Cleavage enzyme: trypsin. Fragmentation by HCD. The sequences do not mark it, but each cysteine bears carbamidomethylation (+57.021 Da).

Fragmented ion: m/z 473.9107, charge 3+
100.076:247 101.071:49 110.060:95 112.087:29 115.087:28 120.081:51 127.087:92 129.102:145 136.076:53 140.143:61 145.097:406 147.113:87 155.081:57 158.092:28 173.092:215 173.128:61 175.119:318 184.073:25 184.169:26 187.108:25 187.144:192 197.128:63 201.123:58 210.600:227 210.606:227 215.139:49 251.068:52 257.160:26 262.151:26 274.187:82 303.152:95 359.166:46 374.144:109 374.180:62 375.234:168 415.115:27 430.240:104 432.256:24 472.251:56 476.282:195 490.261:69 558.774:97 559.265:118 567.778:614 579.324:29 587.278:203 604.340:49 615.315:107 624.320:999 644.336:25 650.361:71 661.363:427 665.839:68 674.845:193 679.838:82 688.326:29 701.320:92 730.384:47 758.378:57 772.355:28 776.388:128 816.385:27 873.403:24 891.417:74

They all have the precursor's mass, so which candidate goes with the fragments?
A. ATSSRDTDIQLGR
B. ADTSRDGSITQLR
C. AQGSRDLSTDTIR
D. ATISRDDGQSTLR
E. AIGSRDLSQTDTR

Best fit: D

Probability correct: 98%
Marked peaks: 175.12: y1+; 476.28: y4+; 604.34: y5+; 661.36: y6+; 776.39: y7+; 891.42: y8+; 567.78: y10++; 624.32: y11++; 674.85: y12++; 173.09: b2+; 644.34: b6+; 816.39: b8+; 158.09: y1-NH3+; 758.38: y7-H2O+; 873.40: y8-H2O+; 558.77: y10-H2O++; 559.27: y10-NH3++; 615.32: y11-H2O++; 665.84: y12-H2O++; 155.08: b2-H2O+; 145.10: a2+; 173.13: IS-CO internal; 187.14: TI-CO internal; 197.13: TI-H2O internal; 201.12: IS internal; 215.14: TI internal; 359.17: SRD internal; 472.25: ISRD internal; 101.07: Q immonium; 112.09: R-NH3 immonium